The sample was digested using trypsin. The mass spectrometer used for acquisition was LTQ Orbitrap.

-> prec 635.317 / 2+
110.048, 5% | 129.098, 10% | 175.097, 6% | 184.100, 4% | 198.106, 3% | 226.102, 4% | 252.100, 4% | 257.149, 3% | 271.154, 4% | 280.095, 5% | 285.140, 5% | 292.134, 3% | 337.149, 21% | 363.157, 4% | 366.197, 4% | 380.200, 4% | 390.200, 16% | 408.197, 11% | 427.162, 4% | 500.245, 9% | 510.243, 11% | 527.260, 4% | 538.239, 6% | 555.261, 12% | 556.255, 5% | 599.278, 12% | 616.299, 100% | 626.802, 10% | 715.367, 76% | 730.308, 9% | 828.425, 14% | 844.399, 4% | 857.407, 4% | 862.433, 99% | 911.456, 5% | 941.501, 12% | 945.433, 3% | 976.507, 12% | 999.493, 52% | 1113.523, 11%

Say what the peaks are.
380.200: a3, 390.200: y4, 408.197: b3, 500.245: y9(2+), 538.239: b4-17, 555.261: b4, 599.278: y6-17, 616.299: y6, 626.802: parent-17(2+), 715.367: y7, 862.433: y8, 999.493: y9, 1113.523: y10

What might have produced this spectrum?
1) (cam)-VNHFVPEAGSR (prob. 85%)